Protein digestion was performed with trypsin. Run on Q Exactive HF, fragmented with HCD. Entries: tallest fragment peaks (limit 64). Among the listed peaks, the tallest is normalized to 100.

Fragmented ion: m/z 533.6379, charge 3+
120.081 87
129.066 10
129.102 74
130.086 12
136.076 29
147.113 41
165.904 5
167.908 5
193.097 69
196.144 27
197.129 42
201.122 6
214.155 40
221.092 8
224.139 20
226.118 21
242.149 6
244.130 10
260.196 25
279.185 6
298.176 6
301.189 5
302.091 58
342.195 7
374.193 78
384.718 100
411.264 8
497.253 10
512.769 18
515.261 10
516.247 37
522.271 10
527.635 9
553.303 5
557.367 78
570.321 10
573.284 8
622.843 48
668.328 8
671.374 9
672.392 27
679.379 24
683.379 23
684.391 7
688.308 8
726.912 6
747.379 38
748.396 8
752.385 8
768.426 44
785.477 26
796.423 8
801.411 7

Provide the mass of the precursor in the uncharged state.
Neutral mass: 1597.892 Da; formula: (m/z − 1.00728) × 3.

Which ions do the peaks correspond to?
147.113 [y1], 260.196 [y2], 557.367 [y5], 279.185 [y5^2+], 672.392 [y6], 785.477 [y7], 622.843 [y11^2+], 679.379 [y12^2+], 242.149 [b2], 129.102 [y1-H2O], 130.086 [y1-NH3], 570.321 [y10-H2O^2+], 224.139 [b2-H2O], 553.303 [b5-H2O], 668.328 [b6-H2O], 796.423 [b7-H2O], 512.769 [b9-H2O^2+], 214.155 [a2], 527.635 [parent-H2O^3+], 298.176 [internal PSL]

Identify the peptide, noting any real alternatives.
QILSEDKIDPSLLK
Match confidence: high

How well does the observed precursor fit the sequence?
The deviation from the calculated m/z of 533.6382 is -0.5 ppm.

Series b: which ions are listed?
b2.

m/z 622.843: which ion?
The signal at m/z 622.843 is annotated y11^2+: the last 11 residues (SEDKIDPSLLK), charge 2+.